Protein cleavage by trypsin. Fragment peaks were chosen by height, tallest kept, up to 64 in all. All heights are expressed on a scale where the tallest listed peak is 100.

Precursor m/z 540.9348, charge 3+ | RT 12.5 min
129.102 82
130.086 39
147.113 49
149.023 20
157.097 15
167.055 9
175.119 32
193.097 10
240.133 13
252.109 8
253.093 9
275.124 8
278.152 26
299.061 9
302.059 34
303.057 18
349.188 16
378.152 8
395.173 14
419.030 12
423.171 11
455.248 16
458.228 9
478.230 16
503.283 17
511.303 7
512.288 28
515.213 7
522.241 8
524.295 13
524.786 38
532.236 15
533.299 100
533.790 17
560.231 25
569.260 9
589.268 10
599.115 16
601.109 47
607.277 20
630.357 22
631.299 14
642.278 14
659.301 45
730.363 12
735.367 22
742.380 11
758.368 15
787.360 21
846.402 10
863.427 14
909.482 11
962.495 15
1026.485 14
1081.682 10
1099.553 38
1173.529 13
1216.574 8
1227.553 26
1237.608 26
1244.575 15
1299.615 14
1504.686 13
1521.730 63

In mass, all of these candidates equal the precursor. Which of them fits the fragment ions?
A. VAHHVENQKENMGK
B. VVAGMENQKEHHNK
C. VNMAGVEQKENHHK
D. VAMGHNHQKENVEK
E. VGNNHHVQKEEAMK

E
Matched ions (b and y): 3 for A, 2 for B, 2 for C, 2 for D and 14 for E.

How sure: 0.99
Fragment ions: 147.113 = y1; 278.152 = y2; 349.188 = y3; 478.230 = y4; 607.277 = y5; 735.367 = y6; 863.427 = y7; 962.495 = y8; 1099.553 = y9; 1521.730 = y13; 157.097 = b2; 522.241 = b5; 659.301 = b6; 758.368 = b7; 130.086 = y1-NH3; 589.268 = y5-H2O; 846.402 = y7-NH3; 1504.686 = y13-NH3; 642.278 = b6-NH3; 129.102 = a2; 423.171 = GNNH internal